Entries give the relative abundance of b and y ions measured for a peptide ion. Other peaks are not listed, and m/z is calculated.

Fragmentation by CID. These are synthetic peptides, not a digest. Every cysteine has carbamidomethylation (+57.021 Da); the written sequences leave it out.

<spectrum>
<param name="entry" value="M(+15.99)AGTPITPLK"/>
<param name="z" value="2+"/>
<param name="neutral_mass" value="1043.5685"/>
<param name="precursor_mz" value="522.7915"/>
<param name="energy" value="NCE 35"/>
<mz_array>219.080 260.197 276.101 334.721 357.250 377.149 458.297 571.381 587.286 668.434 688.333 769.482 785.386 826.503 897.540 898.470</mz_array>
<intensity_array>20 1 5 3 27 42 11 2 4 100 8 12 2 33 6 7</intensity_array>
<assignment>"b2+" "y2+" "b3+" "y6++" "y3+" "b4+" "y4+" "y5+" "b6+" "y6+" "b7+" "y7+" "b8+" "y8+" "y9+" "b9+"</assignment>
</spectrum>

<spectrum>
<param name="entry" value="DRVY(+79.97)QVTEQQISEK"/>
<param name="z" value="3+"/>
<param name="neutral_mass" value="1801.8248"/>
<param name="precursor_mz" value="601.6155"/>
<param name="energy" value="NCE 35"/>
<mz_array>238.639 272.135 276.155 302.669 307.620 363.187 366.698 371.204 371.650 421.184 431.219 471.708 476.271 481.743 531.277 536.229 595.307 614.233 664.288 716.821 720.830 732.389 742.292 764.346 766.356 828.867 841.360 844.406 861.431 942.408 962.479 1061.547 1071.451</mz_array>
<intensity_array>1 6 12 2 1 66 4 13 12 26 17 62 26 48 12 29 39 6 35 5 100 41 24 30 4 24 40 9 39 15 20 2 6</intensity_array>
<assignment>"y4++" "b2+" "y2+" "y5++" "b4++" "y3+" "y6++" "b3+" "b5++" "b6++" "y7++" "b7++" "y4+" "y8++" "y9++" "b8++" "y10++" "b4+" "b10++" "y11++" "b11++" "y6+" "b5+" "b12++" "y12++" "b13++" "b6+" "y13++" "y7+" "b7+" "y8+" "y9+" "b8+"</assignment>
</spectrum>

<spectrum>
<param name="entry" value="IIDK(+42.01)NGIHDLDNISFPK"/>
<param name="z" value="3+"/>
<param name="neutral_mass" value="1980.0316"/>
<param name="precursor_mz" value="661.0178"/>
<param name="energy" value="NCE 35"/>
<mz_array>227.175 244.166 391.234 478.266 524.769 581.317 593.299 626.351 638.830 649.841 678.351 695.852 705.393 735.373 752.394 796.456 820.420 869.444 877.939 934.481 1048.531</mz_array>
<intensity_array>3 1 1 2 1 1 2 1 2 4 2 2 2 5 2 1 9 4 100 13 1</intensity_array>
<assignment>"b2+" "y2+" "y3+" "y4+" "y9++" "b10++" "y10++" "b5+" "b11++" "y11++" "y12++" "b12++" "y6+" "y13++" "b13++" "b7+" "y7+" "b15++" "y15++" "y16++" "y9+"</assignment>
</spectrum>

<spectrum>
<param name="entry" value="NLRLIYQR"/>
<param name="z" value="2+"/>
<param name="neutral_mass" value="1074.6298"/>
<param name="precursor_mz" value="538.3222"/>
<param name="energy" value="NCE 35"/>
<mz_array>175.119 228.134 290.166 303.178 305.705 384.235 387.237 424.759 451.266 466.241 481.301 497.319 579.325 610.404 692.409 773.467 848.510 901.525</mz_array>
<intensity_array>29 10 1 9 1 27 2 16 2 53 18 15 51 67 100 48 1 67</intensity_array>
<assignment>"y1+" "b2+" "y4++" "y2+" "b5++" "b3+" "b6++" "y6++" "b7++" "y3+" "y7++" "b4+" "y4+" "b5+" "y5+" "b6+" "y6+" "b7+"</assignment>
</spectrum>

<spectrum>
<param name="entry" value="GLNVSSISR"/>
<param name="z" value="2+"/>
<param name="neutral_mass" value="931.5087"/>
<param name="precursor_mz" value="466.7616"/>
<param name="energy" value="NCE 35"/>
<mz_array>171.113 175.119 262.151 285.156 324.687 375.235 381.709 384.224 438.251 462.267 549.299 558.288 648.367 671.372 758.404 762.410</mz_array>
<intensity_array>7 8 12 17 4 10 26 50 2 15 100 6 19 4 7 27</intensity_array>
<assignment>"b2+" "y1+" "y2+" "b3+" "y6++" "y3+" "y7++" "b4+" "y8++" "y4+" "y5+" "b6+" "y6+" "b7+" "b8+" "y7+"</assignment>
</spectrum>

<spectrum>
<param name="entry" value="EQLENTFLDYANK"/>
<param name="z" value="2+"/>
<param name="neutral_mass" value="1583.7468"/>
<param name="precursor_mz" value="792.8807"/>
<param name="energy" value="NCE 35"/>
<mz_array>258.108 261.156 332.193 371.193 495.256 500.235 607.788 610.283 614.278 664.330 715.326 723.367 728.359 862.394 870.436 971.483 975.478 1085.526 1090.505 1214.569 1253.568 1324.606 1327.653 1438.649</mz_array>
<intensity_array>4 15 27 4 52 6 6 100 4 25 8 69 17 8 67 38 15 62 17 35 15 12 29 4</intensity_array>
<assignment>"b2+" "y2+" "y3+" "b3+" "y4+" "b4+" "y10++" "y5+" "b5+" "y11++" "b6+" "y6+" "y12++" "b7+" "y7+" "y8+" "b8+" "y9+" "b9+" "y10+" "b10+" "b11+" "y11+" "b12+"</assignment>
</spectrum>

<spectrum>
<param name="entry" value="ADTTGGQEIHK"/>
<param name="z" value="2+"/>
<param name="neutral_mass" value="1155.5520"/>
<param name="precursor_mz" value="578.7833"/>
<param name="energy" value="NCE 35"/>
<mz_array>187.071 284.172 288.119 327.682 384.704 389.167 397.256 435.227 446.188 485.751 526.298 543.265 631.268 654.357 711.378 760.311 768.400 869.448 873.395 970.495 1010.454</mz_array>
<intensity_array>3 13 4 4 4 3 6 17 4 100 14 11 4 6 18 8 55 24 8 7 28</intensity_array>
<assignment>"b2+" "y2+" "b3+" "y5++" "y7++" "b4+" "y3+" "y8++" "b5+" "y9++" "y4+" "y10++" "b7+" "y5+" "y6+" "b8+" "y7+" "y8+" "b9+" "y9+" "b10+"</assignment>
</spectrum>

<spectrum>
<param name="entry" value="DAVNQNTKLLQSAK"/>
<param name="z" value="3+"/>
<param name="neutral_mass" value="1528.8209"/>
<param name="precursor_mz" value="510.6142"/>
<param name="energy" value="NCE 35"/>
<mz_array>187.071 273.666 286.140 305.182 330.208 433.241 436.217 444.779 492.759 501.801 528.241 546.325 549.301 565.830 613.330 622.852 642.284 656.846 659.409 672.386 692.365 871.427</mz_array>
<intensity_array>11 1 9 3 5 9 13 2 27 8 1 20 5 1 5 30 1 1 41 100 2 2</intensity_array>
<assignment>"b2+" "y5++" "b3+" "y3+" "y6++" "y4+" "b8++" "y8++" "b9++" "y9++" "b5+" "y5+" "b10++" "y10++" "b11++" "y11++" "b6+" "b12++" "y6+" "y12++" "b13++" "b8+"</assignment>
</spectrum>

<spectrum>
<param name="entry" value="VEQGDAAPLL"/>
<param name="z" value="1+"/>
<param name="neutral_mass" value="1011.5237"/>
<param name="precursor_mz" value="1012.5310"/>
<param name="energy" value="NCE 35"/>
<mz_array>342.239 357.177 413.276 414.198 484.313 529.225 599.340 600.262 656.361 671.299 768.352 784.420 881.436</mz_array>
<intensity_array>5 2 7 8 4 4 1 8 3 100 2 8 30</intensity_array>
<assignment>"y3+" "b3+" "y4+" "b4+" "y5+" "b5+" "y6+" "b6+" "y7+" "b7+" "b8+" "y8+" "b9+"</assignment>
</spectrum>

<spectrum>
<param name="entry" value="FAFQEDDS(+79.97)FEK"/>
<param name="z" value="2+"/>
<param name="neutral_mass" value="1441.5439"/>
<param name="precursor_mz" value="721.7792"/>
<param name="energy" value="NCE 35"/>
<mz_array>219.113 276.155 353.128 366.181 410.642 423.224 475.163 494.240 539.192 590.222 612.726 623.282 648.245 705.249 738.309 820.276 853.336 949.319 1020.335 1077.377 1224.446 1295.483 1296.446</mz_array>
<intensity_array>9 20 8 14 2 10 3 11 5 48 100 28 9 27 7 35 9 39 1 6 21 5 9</intensity_array>
<assignment>"b2+" "y2+" "y5++" "b3+" "y6++" "y3+" "y7++" "b4+" "y8++" "y4+" "y9++" "b5+" "y10++" "y5+" "b6+" "y6+" "b7+" "y7+" "b8+" "y8+" "y9+" "y10+" "b10+"</assignment>
</spectrum>

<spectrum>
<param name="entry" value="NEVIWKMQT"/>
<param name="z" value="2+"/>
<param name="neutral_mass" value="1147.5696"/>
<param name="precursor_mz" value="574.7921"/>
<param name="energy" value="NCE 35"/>
<mz_array>244.093 248.124 343.161 379.165 451.234 453.249 456.245 507.260 515.263 517.771 642.325 693.339 770.420 806.423 901.460 905.491 1029.519</mz_array>
<intensity_array>37 3 100 5 3 2 63 32 64 7 17 85 8 97 17 42 10</intensity_array>
<assignment>"b2+" "y2+" "b3+" "y3+" "b7++" "y7++" "b4+" "y4+" "b8++" "y8++" "b5+" "y5+" "b6+" "y6+" "b7+" "y7+" "b8+"</assignment>
</spectrum>

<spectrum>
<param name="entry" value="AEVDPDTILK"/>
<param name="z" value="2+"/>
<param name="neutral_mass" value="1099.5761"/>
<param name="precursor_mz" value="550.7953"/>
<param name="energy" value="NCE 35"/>
<mz_array>201.087 260.197 300.155 343.708 415.182 450.755 474.329 512.235 515.277 627.262 686.408 728.310 801.435 841.394 900.504 954.478</mz_array>
<intensity_array>41 4 12 1 22 15 5 2 2 1 38 2 55 4 100 5</intensity_array>
<assignment>"b2+" "y2+" "b3+" "y6++" "b4+" "y8++" "y4+" "b5+" "y9++" "b6+" "y6+" "b7+" "y7+" "b8+" "y8+" "b9+"</assignment>
</spectrum>